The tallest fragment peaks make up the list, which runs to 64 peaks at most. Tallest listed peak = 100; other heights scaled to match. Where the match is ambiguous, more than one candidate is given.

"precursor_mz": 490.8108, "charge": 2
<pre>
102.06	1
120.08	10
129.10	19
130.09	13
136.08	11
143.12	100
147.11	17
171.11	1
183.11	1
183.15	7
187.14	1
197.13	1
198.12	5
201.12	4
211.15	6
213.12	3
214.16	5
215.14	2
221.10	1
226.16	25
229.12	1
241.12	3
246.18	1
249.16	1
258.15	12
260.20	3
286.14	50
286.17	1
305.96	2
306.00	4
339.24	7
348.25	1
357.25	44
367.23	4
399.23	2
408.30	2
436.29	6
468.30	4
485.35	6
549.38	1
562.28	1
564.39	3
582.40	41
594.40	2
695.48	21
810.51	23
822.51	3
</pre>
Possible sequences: {"[Carbamidomethyl]-IDIPKPIK": 0.90}
Mods: carbamidomethylation on the N-terminus
Formula: C46H81N11O12
Monoisotopic mass: 979.6066 Da
Error: +0.4 ppm
Explained intensity: 85%
Cleavages seen: 7 of 7
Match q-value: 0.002
Protein match: Threonine synthase (thrC, Q185Q9)
Protein positions: 458-465
Organism: Clostridioides difficile
Order taken from the database: none
Fragment annotation:
143.12: a1
286.14: b2
357.25: y3
582.40: y5
226.16: int. PK
810.51: y7
695.48: y6
129.10: y1-18
147.11: y1
130.09: y1-17
258.15: a2
183.15: int. IP-28
339.24: y3-18
436.29: int. IPKP
211.15: int. IP
485.35: y4
201.12: int. DI-28
260.20: y2
399.23: b3
229.12: int. DI
171.11: b1
348.25: y6^2+

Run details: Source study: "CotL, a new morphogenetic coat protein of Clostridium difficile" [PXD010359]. The sample under study is from Clostridioides difficile 630. Recorded for this sample: strain: 630; material: spores; extract: total spore proteins, urea 8 M. The protease here was trypsin. Mass spectrometer Q Exactive HF, fragmentation HCD.